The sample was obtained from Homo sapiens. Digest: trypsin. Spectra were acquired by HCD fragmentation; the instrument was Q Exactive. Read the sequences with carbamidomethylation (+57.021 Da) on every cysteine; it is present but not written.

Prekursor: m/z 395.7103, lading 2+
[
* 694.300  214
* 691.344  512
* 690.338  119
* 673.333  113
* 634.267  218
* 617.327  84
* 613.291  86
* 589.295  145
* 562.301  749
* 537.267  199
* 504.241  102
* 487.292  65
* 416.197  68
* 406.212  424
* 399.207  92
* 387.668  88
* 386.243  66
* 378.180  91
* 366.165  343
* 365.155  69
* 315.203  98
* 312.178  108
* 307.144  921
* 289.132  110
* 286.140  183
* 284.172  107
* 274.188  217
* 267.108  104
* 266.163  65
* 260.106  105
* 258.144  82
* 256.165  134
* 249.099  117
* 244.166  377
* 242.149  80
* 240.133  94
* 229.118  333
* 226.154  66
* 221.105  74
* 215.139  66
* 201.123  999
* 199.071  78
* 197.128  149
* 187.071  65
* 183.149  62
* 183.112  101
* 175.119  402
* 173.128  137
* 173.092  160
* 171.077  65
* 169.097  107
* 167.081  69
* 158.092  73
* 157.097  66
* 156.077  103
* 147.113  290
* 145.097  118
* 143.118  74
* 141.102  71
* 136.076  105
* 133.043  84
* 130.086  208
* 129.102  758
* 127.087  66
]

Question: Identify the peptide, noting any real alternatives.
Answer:
#1 VEGVVCK 0.99

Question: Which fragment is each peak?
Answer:
y1: 147.113
y2: 307.144
y3: 406.212
y5: 562.301
y6: 691.344
b2: 229.118
b3: 286.140
y1-H2O: 129.102
y1-NH3: 130.086
y2-H2O: 289.132
y6-H2O: 673.333
a2: 201.123
a3: 258.144
int(GV): 157.097
int(EG): 187.071
int(GVV): 256.165
int(VC): 260.106
int(GVVC): 416.197
imm C(cam): 133.043

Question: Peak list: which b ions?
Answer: b2 and b3.

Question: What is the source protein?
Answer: Retinol-binding protein 1 (RBP1, P09455), residues 122 to 128.